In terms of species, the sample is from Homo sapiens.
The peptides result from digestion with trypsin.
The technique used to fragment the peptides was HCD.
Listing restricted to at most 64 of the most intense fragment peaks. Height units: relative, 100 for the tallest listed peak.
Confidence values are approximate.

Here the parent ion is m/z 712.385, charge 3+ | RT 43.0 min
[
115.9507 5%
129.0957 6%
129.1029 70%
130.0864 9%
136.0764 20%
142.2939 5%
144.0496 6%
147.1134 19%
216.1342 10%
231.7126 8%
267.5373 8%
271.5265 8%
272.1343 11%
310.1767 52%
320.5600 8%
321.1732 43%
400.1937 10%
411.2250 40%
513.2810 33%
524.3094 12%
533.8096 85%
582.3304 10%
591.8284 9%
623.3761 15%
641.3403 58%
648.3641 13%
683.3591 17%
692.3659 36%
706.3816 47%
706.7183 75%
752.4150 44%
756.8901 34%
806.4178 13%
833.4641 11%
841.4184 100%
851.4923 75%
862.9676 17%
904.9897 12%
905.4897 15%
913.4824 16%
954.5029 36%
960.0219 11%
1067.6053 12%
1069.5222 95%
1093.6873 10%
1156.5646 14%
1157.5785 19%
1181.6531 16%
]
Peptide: RDQIQAELDSKVEVLTYK
Confidence in the match: 0.99
Elemental formula: C93H155N25O32; Calculated monoisotopic mass: 2134.1270 Da; Backbone bonds with an ion: 15 of 17; Protein: Sorting nexin-7 (SNX7, Q9UNH6); Residues: 288-305; Protein's organism: Homo sapiens; Observed mass: 2134.133 Da; Order not shown by the fragments: R1-D2, A6-E7
Ions assigned:
129.1029,y1-H2O
130.0864,y1-NH3
136.0764,Y immonium
147.1134,y1
216.1342,int(SK)
272.1343,b2
310.1767,y2
321.1732,b5²⁺
400.1937,b3
411.2250,y3
513.2810,b4
524.3094,y4
533.8096,y9²⁺
582.3304,y10-H2O²⁺
623.3761,y5
641.3403,b5
683.3591,b12-H2O²⁺
692.3659,b12²⁺
706.3816,p-H2O³⁺
706.7183,p-NH3³⁺
752.4150,y6
756.8901,b13²⁺
806.4178,b14²⁺
833.4641,y7-H2O
841.4184,b7
851.4923,y7
862.9676,b15²⁺
904.9897,b16-NH3²⁺
905.4897,b16-NH3²⁺ iso1
913.4824,b16²⁺
954.5029,b8
1069.5222,b9
1156.5646,b10
1181.6531,y10